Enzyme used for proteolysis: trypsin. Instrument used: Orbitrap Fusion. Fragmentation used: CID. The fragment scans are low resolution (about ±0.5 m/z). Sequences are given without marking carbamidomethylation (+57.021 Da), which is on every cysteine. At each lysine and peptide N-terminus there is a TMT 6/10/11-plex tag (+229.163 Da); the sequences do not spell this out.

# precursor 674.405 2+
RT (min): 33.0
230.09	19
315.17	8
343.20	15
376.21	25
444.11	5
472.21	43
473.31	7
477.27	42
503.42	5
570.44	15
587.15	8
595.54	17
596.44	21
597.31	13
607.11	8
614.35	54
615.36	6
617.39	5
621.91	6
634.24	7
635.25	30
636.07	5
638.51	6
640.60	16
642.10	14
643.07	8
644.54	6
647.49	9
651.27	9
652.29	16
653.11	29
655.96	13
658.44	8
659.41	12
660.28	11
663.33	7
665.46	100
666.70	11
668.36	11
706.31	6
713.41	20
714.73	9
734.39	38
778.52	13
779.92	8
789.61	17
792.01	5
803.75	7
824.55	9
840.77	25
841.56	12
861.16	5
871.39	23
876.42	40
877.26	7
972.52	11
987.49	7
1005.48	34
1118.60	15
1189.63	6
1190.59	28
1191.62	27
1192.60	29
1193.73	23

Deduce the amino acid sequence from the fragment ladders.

Charge 2+ and m/z 674.405 put the neutral mass of the precursor at 1346.795 Da.

y-ion ladder, read starting at the C-terminus, from H2O plus a proton (19.018):
y1 376.21: +357.19 = K(+229.16)
y2 477.27: +101.06 = T
y3 614.35: +137.08 = H
y4 713.41: +99.06 = V
y5 876.42: +163.01 = Y
y6 1005.48: +129.06 = E
What remains between the final y ion and the whole peptide (MH+)? 342.32 = L/I with the terminal +229.16

b ladder (N-terminus first), start = proton (1.007):
b1 343.20: +342.19 = L/I with the terminal +229.16
b2 472.21: +129.01 = E
b3 635.25: +163.04 = Y
b4 734.39: +99.14 = V
b5 871.39: +137.00 = H
b6 972.52: +101.13 = T
Last b ion to whole peptide (MH+, less water): 357.27 = K(+229.16)

The matched sequence, IEYVHTK, has a theoretical mass of 1346.796 Da. The mass differences alone cannot distinguish L from I.

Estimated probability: 0.99
Labelled peaks: 376.21 y1+; 477.27 y2+; 614.35 y3+; 713.41 y4+; 876.42 y5+; 1005.48 y6+; 503.42 y6++; 343.20 b1+; 472.21 b2+; 635.25 b3+; 734.39 b4+; 871.39 b5+; 972.52 b6+; 987.49 y6-H2O+; 617.39 b3-H2O+; 315.17 a1+; 444.11 a2+; 706.31 a4+; 665.46 p-H2O++; 473.31 b2+ isotope; 615.36 y3+ isotope; 636.07 b3+ isotope; 877.26 y5+ isotope